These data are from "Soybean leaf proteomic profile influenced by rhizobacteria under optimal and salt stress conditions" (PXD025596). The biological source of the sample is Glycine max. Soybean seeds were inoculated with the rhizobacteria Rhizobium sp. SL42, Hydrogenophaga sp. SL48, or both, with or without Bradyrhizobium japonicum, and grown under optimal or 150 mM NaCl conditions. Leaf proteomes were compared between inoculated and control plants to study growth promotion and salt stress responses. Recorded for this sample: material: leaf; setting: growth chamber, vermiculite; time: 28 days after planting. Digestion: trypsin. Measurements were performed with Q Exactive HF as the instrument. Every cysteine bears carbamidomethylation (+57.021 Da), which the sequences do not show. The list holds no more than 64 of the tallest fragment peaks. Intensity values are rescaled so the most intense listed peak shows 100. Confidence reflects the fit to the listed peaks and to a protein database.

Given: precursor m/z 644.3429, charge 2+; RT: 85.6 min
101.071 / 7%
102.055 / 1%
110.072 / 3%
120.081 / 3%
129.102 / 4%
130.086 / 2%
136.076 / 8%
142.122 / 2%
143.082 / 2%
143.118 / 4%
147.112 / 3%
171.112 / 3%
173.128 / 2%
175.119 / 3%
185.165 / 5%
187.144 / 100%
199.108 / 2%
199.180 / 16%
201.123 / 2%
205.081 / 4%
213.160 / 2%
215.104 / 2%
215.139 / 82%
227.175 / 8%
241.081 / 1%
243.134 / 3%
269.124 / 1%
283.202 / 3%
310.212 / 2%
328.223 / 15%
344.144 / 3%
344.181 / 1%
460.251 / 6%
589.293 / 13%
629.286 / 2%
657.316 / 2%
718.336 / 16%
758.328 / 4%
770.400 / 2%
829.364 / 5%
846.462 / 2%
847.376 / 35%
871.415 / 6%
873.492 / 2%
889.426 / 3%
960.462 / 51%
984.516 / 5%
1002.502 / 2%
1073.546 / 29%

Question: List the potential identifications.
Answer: TLILEEERVDA, very strong, 99%

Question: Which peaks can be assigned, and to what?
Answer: imm E 102.06 | a2 187.14 | int. LI-CO 199.18 | y2 205.08 | int. VD 215.10 | b2 215.14 | int. LI 227.18 | int. LE 243.13 | b3-H2O 310.21 | b3 328.22 | y4 460.25 | y5 589.29 | y6 718.34 | y7-H2O 829.36 | y7 847.38 | y8 960.46 | y9 1073.55

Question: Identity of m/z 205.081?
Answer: That's y2 at m/z 205.081, in other words the last 2 residues (DA), charge 1+.

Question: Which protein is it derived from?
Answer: Small ribosomal subunit protein uS5 (LOC100810363, I1LGB1), residues 265 to 275; the same sequence is also encoded elsewhere (other genes: 2).

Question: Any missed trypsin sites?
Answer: 1 in total, after R8.

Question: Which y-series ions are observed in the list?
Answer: y2, y4, y5, y6, y7, y8 and y9.